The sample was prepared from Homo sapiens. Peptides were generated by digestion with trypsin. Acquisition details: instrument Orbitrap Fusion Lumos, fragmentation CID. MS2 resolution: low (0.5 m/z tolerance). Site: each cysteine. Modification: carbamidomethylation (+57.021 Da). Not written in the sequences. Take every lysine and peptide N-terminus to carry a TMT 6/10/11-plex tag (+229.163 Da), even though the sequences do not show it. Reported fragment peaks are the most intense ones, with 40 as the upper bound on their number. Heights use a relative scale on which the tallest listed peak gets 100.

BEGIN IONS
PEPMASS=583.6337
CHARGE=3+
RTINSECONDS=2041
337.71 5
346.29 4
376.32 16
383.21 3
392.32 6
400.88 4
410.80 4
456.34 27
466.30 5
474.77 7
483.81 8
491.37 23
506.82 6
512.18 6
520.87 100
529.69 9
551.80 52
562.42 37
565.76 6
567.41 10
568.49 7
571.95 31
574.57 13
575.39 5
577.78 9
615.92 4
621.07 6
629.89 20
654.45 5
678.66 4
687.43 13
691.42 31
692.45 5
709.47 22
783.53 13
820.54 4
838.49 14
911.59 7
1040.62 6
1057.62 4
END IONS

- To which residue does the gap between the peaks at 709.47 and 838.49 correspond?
  Between the peaks lies a gap of 129.02, matching glutamate (E), for which the residue mass is 129.04.

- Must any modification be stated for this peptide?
  Modified: yes (dioxidation on W8).

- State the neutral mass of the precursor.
  The value is 1747.879 Da, the product of (m/z − 1.00728) and 3.

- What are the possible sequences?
  HVTSEQEW(diox)DK [0.90]

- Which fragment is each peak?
  376.32 y1; 392.32 b5++; 456.34 b6++; 466.30 b2; 474.77 y5-H2O++; 483.81 y5++; 491.37 y2; 520.87 b7++; 567.41 b3; 577.78 parent-H2O+++; 629.89 b8++; 654.45 b4; 687.43 b9++; 691.42 y3-H2O or y9++; 709.47 y3; 783.53 b5; 820.54 y4-H2O; 838.49 y4; 911.59 b6; 1040.62 b7

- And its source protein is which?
  Squalene synthase (FDFT1, P37268), residues 161 to 170.

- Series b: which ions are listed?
  b2, b3, b4, b5, b6, b7, b8 and b9.

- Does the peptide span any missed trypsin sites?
  Count: 0.